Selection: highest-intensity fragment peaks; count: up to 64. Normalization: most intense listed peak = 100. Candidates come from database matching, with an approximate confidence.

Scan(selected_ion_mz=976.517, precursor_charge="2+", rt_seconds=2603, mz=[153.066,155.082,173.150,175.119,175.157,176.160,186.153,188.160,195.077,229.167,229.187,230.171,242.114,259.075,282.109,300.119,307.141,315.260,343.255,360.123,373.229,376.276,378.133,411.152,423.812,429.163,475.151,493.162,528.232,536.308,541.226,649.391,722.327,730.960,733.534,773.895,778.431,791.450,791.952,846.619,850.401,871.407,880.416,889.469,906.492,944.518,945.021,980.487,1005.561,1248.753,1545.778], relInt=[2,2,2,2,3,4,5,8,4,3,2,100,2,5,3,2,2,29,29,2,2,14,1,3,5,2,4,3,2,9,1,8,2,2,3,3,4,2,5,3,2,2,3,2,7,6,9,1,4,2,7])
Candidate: [+229.1629]-IPGSM[+15.9949]SEVQELC[+57.0215]K[+229.1629]
Certainty: toss-up
Competing matches: [+229.1629]-IP[+15.9949]GSMSEVQELC[+57.0215]K[+229.1629] (toss-up)
The peaks do not settle the modification site.
Source protein: Troponin I, fast skeletal muscle (Tnni2, P13412)
Protein positions: 54-66
Interpreted peaks (best match):
* 230.171 = intact tag
* 242.114 = internal PGS
* 315.260 = a1
* 343.255 = b1
* 376.276 = y1
* 536.308 = y2
* 649.391 = y3
* 778.431 = y4
* 889.469 = y5-NH3
* 906.492 = y5
* 944.518 = precursor-CH4SO^2
* 945.021 = precursor-CH4SO^2 13C
* 1005.561 = y6
* 1545.778 = y12-CH4SO

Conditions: Sample from Mus musculus. Recorded for this sample: strain: C57BL/6 background; material: tibialis anterior muscle; health: mixed: healthy and Duchenne muscular dystrophy models; time: 16 weeks of age; multiplexed genotypes: wild type, mdx, mdx52 (3 mice each); fraction: IEF fraction 53. The protease used was trypsin. Instrument and fragmentation method: Q Exactive, HCD.